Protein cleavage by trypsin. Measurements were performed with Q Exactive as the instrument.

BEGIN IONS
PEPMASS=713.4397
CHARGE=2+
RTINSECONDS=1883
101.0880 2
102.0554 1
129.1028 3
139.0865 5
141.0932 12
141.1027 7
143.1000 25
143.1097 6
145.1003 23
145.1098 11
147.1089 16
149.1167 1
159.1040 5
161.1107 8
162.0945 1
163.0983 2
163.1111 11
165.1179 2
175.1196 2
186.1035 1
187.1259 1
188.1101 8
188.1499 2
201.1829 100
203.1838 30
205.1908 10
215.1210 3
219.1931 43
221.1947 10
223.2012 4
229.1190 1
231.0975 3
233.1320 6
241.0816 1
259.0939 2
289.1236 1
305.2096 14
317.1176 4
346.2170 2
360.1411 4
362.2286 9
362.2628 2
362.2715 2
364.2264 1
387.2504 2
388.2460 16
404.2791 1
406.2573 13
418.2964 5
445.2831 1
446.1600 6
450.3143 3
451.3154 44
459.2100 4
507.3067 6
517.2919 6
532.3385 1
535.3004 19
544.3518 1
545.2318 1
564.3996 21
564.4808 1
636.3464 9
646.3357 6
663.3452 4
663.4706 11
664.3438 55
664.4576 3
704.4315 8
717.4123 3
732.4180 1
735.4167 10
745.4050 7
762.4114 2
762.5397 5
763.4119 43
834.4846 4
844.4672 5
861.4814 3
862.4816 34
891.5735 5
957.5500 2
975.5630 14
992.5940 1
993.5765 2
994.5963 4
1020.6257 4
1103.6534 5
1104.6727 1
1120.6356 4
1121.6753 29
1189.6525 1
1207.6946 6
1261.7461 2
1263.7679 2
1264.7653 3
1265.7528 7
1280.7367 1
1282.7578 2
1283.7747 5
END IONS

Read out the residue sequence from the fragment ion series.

With a charge of 2+, the precursor at m/z 713.4397 amounts to 1424.865 Da as a neutral molecule.

The y ions, taken from the C-terminus, build up from water plus a proton (19.018):
y1 451.3154: +432.2976 = K(+304.21)
y2 564.3996: +113.0842 = L/I
y3 663.4706: +99.0710 = V
y4 762.5397: +99.0691 = V
y5 891.5735: +129.0338 = E
y6 1020.6257: +129.0522 = E
MH+ exceeds the last y ion by 405.25, corresponding to T with the terminal +304.21

Start at 1.007 (a proton) and follow the b series from the N-terminus:
b1 406.2573: +405.2500 = T with the terminal +304.21
b2 535.3004: +129.0431 = E
b3 664.3438: +129.0434 = E
b4 763.4119: +99.0681 = V
b5 862.4816: +99.0697 = V
b6 975.5630: +113.0814 = L/I
What is left from the last b ion to MH+ less water: 432.30 = K(+304.21)

The peptide that matches is [iTRAQ8plex]-TEEVVLK[iTRAQ8plex], with a calculated mass of 1424.870 Da. Note that the steps do not separate L from I.

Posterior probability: 99%
Labelled peaks:
imm E	102.06
whole tag	305.21
b1	406.26
y1	451.32
a2	507.31
b2-H2O	517.29
b2	535.30
y2	564.40
a3	636.35
b3-H2O	646.34
y3	663.47
b3	664.34
p-H2O²⁺	704.43
a4	735.42
b4-H2O	745.41
y4	762.54
b4	763.41
a5	834.48
b5-H2O	844.47
b5	862.48
y5	891.57
b6-H2O	957.55
b6	975.56
y6	1020.63